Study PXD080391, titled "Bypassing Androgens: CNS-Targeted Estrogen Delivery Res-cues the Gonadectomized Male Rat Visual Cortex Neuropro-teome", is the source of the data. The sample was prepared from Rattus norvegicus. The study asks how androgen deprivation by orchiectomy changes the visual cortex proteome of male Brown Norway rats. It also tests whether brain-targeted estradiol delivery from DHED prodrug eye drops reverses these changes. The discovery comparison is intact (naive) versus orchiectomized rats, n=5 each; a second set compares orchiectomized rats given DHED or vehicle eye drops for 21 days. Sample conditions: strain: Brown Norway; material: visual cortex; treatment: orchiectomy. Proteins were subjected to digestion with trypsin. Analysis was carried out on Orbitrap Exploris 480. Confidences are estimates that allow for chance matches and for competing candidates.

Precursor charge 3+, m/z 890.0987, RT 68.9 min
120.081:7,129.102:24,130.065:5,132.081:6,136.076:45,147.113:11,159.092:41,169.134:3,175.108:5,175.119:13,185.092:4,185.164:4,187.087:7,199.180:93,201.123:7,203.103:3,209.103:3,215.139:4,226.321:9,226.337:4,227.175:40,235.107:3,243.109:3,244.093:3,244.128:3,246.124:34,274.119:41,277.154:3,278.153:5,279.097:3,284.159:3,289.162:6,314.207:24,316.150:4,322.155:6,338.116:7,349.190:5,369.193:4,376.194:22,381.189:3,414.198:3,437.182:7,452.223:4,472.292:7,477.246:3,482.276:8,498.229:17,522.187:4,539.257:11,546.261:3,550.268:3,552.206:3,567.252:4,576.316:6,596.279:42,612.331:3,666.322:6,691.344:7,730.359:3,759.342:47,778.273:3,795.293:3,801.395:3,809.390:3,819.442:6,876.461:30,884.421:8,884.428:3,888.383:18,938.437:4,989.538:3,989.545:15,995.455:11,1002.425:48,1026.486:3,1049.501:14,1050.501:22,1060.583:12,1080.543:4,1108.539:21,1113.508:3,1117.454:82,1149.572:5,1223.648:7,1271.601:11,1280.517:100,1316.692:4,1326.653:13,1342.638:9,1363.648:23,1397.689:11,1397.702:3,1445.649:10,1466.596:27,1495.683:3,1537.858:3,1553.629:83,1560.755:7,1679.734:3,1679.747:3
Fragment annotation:
- 147.113: y1
- 278.153: y2
- 349.190: y3
- 477.246: y4
- 576.316: y5
- 691.344: y6
- 819.442: y7
- 876.461: y8
- 989.545: y9
- 1060.583: y10
- 1223.648: y11
- 612.331: y11 2+
- 1326.653: y12
- 1397.689: y13
- 1560.755: y14
- 244.128: b2
- 381.189: b3
- 452.223: b4
- 567.252: b5
- 666.322: b6
- 995.455: b9
- 498.229: b9 2+
- 1108.539: b10
- 1271.601: b11
- 1342.638: b12
- 1445.649: b13
- 1679.747: b15
- 129.102: y1-H2O
- 546.261: b10-NH3 2+
- 539.257: a5
- 1080.543: a10
- 884.428: precursor-NH3 3+
- 338.116: int(YAC)
- 414.198: int(DVQA)
- 136.076: immonium Y
Top candidate: KDHADVSNQLYACYAIGKDVQAMK [99%]
Elemental formula: C115H182N32O37S2; Calculated monoisotopic mass: 2667.2785 Da; Error: -1.6 ppm; Share of listed intensity explained: 25%; Observed mass: 2667.274 Da; Stretches of unproven order: K1-D2, S7-Q9